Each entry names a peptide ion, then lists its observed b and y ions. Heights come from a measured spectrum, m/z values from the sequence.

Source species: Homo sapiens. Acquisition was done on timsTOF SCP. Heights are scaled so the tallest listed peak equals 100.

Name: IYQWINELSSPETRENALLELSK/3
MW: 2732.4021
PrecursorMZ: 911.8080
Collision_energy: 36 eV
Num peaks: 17
277.155 36 b(2)
405.213 100 b(3)
591.293 24 b(4)
701.880 27 y(12)++
704.377 20 b(5)
750.407 31 y(13)++
773.477 32 y(7)
793.923 39 y(14)++
818.420 40 b(6)
837.439 32 y(15)++
893.981 27 y(16)++
947.462 27 b(7)
1015.524 20 y(18)++
1016.492 12 b(17)++
1060.546 19 b(8)
1072.066 26 y(19)++
1165.105 29 y(20)++

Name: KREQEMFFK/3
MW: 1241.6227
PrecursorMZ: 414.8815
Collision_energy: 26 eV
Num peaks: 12
294.181 100 y(2)
336.177 43 b(5)++
401.697 90 b(6)++
415.199 46 y(6)++
441.250 57 y(3)
542.305 73 b(4)
557.771 37 y(8)++
572.290 62 y(4)
671.347 47 b(5)
701.333 19 y(5)
802.388 39 b(6)
949.456 29 b(7)

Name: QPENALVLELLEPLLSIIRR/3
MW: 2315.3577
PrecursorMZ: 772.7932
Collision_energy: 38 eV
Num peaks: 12
379.256 89 y(6)++
484.324 84 y(8)++
540.241 14 b(5)
605.388 69 y(10)++
726.451 59 y(12)++
782.993 73 y(13)++
832.527 77 y(14)++
889.069 69 y(15)++
924.588 100 y(16)++
967.641 15 y(8)
981.609 44 y(17)++
1046.130 56 y(18)++

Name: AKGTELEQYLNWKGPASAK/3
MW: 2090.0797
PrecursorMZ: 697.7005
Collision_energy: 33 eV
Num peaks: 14
257.161 43 b(3)
365.193 36 b(7)++
376.219 55 y(4)
487.251 49 b(5)
530.293 70 y(6)
681.862 55 y(12)++
781.404 50 b(13)++
858.441 69 b(15)++
867.446 47 y(15)++
937.476 26 b(17)++
946.481 100 y(17)++
972.994 33 b(18)++
1071.595 24 y(10)
1133.584 19 b(10)

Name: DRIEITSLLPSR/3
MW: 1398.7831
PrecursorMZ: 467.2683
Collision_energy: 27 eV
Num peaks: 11
359.204 100 y(3)
385.219 61 b(3)
472.288 58 y(4)
514.262 59 b(4)
585.372 49 y(5)
627.346 62 b(5)
672.404 57 y(6)
773.452 36 y(7)
815.426 55 b(7)
928.510 29 b(8)
1041.594 40 b(9)

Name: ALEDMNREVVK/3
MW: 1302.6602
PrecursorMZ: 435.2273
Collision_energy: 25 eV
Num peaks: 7
345.250 60 y(3)
438.242 100 y(7)++
474.292 44 y(4)
495.755 78 y(8)++
560.277 56 y(9)++
616.819 74 y(10)++
744.436 31 y(6)

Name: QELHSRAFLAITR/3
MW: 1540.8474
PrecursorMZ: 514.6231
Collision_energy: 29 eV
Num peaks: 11
276.167 60 y(2)
360.724 26 y(6)++
376.196 100 b(6)++
474.293 40 y(8)++
577.309 55 b(10)++
595.283 32 b(5)
707.402 25 y(12)++
720.440 46 y(6)
751.385 38 b(6)
791.477 49 y(7)
822.422 25 b(7)

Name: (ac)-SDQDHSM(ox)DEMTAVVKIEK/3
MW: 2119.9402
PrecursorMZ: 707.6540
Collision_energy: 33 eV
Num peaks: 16
393.758 87 y(7)++
444.282 63 y(8)++
488.162 70 b(4)
509.802 100 y(9)++
517.334 58 y(4)
552.183 72 b(9)++
574.323 62 y(10)++
616.403 45 y(5)
625.221 57 b(5)
668.227 76 b(11)++
715.471 54 y(6)
786.508 43 y(7)
887.556 50 y(8)
974.316 34 b(8)
1018.597 29 y(9)
1103.358 43 b(9)

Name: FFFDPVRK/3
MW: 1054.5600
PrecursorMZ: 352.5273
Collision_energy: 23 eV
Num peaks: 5
303.214 76 y(2)
381.219 9 y(6)++
402.282 100 y(3)
499.335 78 y(4)
761.430 63 y(6)

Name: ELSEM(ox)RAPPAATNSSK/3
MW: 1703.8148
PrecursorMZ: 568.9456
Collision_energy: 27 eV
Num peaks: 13
388.201 34 y(8)++
417.195 29 b(7)++
435.220 33 y(4)
436.727 100 y(9)++
536.267 28 y(5)
607.305 21 y(6)
623.814 41 y(12)++
678.342 17 y(7)
731.851 58 y(14)++
762.345 55 b(6)
775.394 34 y(8)
872.447 32 y(9)
930.435 32 b(8)